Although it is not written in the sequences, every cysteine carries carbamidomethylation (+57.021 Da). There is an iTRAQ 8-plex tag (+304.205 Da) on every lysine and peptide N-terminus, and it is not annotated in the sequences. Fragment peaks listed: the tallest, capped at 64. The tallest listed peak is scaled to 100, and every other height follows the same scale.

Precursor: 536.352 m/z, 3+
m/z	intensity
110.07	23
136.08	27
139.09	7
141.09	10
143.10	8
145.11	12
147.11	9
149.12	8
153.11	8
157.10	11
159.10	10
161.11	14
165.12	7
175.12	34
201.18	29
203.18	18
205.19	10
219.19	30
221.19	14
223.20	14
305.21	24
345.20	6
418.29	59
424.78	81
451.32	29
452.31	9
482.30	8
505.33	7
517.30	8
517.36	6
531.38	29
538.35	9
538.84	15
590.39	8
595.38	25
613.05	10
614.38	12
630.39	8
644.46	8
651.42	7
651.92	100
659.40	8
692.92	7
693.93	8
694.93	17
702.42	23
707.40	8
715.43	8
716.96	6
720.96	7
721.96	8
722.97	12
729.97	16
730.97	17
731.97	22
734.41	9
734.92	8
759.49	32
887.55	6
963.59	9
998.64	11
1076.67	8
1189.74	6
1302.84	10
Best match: LIIDQIKR, probability 99%
Theoretical neutral mass: 1606.0391 Da
Explained intensity: 32%
Cleavages seen: 6 of 7
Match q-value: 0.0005
Protein: Methyltransferase domain-containing protein (PHATRDRAFT_37885, B7G4B4)
Residues: 127-134
Organism: Phaeodactylum tricornutum
Measured neutral mass: 1606.034 Da
Fragment ions:
175.12	y1
418.29	b1
424.78	y4²⁺
482.30	y5²⁺
531.38	b2
538.84	y6²⁺
590.39	y2-NH3
595.38	y7²⁺
644.46	b3
716.96	b7²⁺
759.49	b4
887.55	b5
963.59	y5
1076.67	y6
1189.74	y7

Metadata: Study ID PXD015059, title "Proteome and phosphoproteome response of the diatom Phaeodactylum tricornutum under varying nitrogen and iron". The sample is from Phaeodactylum tricornutum. Sample conditions: material: cells. Cleaved with trypsin. For these measurements the instrument was LTQ Orbitrap Velos.